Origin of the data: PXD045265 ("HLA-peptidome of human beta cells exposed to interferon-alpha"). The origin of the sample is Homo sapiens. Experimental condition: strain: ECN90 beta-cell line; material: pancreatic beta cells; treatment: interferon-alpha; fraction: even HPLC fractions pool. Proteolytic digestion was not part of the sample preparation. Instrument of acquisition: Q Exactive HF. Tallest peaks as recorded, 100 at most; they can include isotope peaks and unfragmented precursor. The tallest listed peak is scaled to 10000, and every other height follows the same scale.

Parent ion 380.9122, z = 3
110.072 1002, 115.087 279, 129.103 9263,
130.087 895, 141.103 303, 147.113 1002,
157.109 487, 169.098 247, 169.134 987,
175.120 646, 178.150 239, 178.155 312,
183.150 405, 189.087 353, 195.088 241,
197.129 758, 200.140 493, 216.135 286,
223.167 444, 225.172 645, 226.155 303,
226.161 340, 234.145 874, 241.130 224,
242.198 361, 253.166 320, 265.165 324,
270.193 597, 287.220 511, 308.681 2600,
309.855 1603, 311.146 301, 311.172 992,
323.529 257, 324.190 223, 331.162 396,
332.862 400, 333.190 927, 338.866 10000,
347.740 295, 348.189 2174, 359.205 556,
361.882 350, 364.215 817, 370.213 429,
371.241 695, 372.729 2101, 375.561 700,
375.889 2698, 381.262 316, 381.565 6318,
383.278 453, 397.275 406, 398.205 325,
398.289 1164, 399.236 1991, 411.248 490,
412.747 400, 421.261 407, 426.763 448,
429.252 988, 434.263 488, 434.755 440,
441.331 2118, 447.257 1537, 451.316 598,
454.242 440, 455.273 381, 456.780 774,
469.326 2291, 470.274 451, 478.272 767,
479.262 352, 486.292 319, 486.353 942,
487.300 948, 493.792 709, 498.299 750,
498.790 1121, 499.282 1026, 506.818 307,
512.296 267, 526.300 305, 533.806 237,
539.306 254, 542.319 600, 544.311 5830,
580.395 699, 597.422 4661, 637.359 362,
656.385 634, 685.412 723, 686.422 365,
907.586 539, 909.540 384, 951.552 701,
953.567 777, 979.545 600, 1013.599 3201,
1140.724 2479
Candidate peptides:
1) RIKAKPVNSK: near certain, 99%
Modified residues: none; Theoretical neutral mass: 1139.7139 Da; Precursor mass error: +0.8 ppm; Matched intensity: 39%; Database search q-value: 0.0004; Protein match: Fatty acid CoA ligase Acsl3 (ACSL3, O95573); Protein positions: 54-63; Precursor neutral mass: 1139.715 Da
Explained peaks:
- y1, 147.113
- y2, 234.145
- y3, 348.189
- y4, 447.257
- y5, 544.311
- b2, 270.193
- b3, 398.289
- b4, 469.326
- b5, 597.422
- b6^2, 347.740
- b7^2, 397.275
- b8, 907.586
- y1-18, 129.103
- y1-17, 130.087
- y2-18, 216.135
- y3-17, 331.162
- y5-18, 526.300
- b2-17, 253.166
- b4-18, 451.316
- b4-18^2, 226.161
- b5-17, 580.395
- a2, 242.198
- a4, 441.331
- precursor, 1140.724
- int. PVN, 311.172
- int. PVNS, 398.205